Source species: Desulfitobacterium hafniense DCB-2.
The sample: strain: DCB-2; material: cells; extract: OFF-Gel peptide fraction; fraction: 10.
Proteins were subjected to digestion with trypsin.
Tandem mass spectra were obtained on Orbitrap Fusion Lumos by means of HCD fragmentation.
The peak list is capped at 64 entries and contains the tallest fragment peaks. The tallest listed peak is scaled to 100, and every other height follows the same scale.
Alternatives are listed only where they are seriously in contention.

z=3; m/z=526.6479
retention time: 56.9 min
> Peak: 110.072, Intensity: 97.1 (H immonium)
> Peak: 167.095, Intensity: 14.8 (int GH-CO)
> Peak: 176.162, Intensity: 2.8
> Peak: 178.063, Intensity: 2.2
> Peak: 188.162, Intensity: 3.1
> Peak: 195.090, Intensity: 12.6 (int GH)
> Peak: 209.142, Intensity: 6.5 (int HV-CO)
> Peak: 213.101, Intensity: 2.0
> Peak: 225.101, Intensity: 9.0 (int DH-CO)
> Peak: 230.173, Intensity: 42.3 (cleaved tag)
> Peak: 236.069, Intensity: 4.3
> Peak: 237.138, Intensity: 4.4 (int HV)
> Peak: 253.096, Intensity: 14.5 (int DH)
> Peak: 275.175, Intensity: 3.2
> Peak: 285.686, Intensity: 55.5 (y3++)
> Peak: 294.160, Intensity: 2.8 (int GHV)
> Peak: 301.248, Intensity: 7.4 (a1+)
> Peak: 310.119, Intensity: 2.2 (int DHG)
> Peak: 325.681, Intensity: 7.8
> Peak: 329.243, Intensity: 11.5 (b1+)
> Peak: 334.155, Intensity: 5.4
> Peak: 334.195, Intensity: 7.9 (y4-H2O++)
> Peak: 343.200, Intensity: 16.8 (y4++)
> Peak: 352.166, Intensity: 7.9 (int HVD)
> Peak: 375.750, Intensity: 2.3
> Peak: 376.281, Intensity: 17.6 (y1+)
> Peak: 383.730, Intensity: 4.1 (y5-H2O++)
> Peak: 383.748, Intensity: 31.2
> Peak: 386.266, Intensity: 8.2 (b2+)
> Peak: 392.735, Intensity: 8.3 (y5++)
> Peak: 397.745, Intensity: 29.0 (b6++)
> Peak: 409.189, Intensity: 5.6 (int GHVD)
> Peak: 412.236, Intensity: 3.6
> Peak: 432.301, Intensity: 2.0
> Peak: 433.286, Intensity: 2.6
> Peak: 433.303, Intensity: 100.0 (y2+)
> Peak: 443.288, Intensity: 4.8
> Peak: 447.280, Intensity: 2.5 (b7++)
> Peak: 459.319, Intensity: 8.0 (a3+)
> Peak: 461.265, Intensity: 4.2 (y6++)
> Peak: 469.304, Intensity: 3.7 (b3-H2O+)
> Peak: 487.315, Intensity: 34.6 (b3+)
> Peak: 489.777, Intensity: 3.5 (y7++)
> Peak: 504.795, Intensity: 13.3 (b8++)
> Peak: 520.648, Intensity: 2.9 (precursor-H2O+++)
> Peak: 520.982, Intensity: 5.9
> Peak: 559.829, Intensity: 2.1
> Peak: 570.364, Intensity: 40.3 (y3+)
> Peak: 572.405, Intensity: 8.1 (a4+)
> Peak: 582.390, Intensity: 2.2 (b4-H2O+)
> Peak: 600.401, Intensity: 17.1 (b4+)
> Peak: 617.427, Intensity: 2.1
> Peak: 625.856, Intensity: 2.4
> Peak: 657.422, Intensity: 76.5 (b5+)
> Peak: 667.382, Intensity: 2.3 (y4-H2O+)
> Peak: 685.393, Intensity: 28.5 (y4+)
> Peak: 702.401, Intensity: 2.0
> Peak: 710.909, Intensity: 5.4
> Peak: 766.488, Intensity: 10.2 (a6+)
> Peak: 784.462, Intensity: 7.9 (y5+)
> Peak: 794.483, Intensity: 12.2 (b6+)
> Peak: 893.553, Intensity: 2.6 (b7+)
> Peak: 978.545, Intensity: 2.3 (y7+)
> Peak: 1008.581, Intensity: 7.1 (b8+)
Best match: (tmt)-VGTIGHVDHGK(tmt)
P(correct): 0.99
Not ruled out: nothing close
Modifications: a TMT 6/10/11-plex tag on the N-terminus and a TMT 6/10/11-plex tag on K11; Formula: C64[13C]8H118N18[15N]2O19; Monoisotopic mass: 1576.9091 Da; Matched intensity: 89%; Cleavages seen: 10 of 10; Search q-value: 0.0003; From protein: Elongation factor Tu (tuf, B8G1W4); Position in protein: 15-25; Measured neutral mass: 1576.922 Da; Cleavage: one end was not made by the enzyme; Order taken from the database: none